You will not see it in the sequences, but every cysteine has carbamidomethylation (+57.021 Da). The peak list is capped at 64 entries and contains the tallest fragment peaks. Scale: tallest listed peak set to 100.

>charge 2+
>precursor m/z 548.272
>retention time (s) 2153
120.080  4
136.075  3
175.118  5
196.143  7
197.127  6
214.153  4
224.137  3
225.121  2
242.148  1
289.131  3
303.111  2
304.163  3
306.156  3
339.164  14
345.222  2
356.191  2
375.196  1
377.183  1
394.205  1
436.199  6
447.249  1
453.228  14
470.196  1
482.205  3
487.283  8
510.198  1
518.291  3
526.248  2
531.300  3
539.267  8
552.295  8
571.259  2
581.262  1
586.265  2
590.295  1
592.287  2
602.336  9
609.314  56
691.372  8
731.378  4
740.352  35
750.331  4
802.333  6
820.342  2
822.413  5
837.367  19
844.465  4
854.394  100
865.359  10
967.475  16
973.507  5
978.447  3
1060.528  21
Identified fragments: 175.118: y1 | 306.156: y2 | 453.228: y3 | 552.295: y4 | 609.314: y5 | 740.352: y6 | 854.394: y7 | 967.475: y8 | 242.148: b2 | 356.191: b3 | 289.131: y2-NH3 | 436.199: y3-NH3 | 592.287: y5-NH3 | 837.367: y7-NH3 | 224.137: b2-H2O | 225.121: b2-NH3 | 339.164: b3-NH3 | 214.153: a2 | 539.267: parent-H2O^2 | 303.111: internal-NMG | 304.163: internal-GVF | 120.080: imm F
What it could be:
1) QLNMGVFMR | 0.99
Monoisotopic mass: 1094.5365 Da | Matched intensity: 70% | Residues whose order the peaks leave open: none
Probable co-eluting peptide: YDLGHSEIEAWVAR/3 at m/z 549.27, with 345.222: y3 | 531.300: y4 | 602.336: y5 | 731.378: y6 | 802.333: b7 | 844.465: y7 | 973.507: y8 | 1060.528: y9

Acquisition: Source species: Polytomella sp. SAG 198.80. Sample conditions: strain: SAG 198.80; material: cells; medium: HAP medium with acetate (1 gC/L); time: exponential growth phase. Enzyme: trypsin. Spectrometer: Q Exactive HF.